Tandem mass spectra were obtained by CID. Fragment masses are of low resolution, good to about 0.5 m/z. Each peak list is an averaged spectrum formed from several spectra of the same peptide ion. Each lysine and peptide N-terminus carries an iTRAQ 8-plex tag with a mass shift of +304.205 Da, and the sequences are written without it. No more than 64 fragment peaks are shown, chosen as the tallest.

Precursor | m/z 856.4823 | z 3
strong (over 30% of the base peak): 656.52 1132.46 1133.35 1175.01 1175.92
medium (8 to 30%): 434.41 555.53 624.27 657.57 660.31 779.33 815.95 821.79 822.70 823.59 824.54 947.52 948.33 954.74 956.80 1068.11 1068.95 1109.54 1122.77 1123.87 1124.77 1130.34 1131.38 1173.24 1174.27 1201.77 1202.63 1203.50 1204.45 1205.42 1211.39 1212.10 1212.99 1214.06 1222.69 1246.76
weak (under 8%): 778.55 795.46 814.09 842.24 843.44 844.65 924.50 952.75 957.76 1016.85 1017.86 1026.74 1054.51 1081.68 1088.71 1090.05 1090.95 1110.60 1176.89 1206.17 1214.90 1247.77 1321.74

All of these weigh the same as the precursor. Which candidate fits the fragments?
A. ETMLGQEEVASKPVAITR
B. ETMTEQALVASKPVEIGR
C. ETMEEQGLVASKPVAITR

C, which is ETMEEQGLVASKPVAITR. Series b and y, matched ions: 13 for A, 2 for B and 16 for C.

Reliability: 0.99
Peak assignments: 434.41 b1 | 624.27 y9++ | 656.52 y6 | 657.57 y6 iso1 | 795.46 b4 | 924.50 b5 | 956.80 b12++ | 1088.71 y7 | 1090.05 b15++ | 1109.54 b7 | 1110.60 b7 iso1 | 1175.92 y8 | 1176.89 y8 iso1 | 1222.69 b8 | 1246.76 y9 | 1247.77 y9 iso1 | 1321.74 b9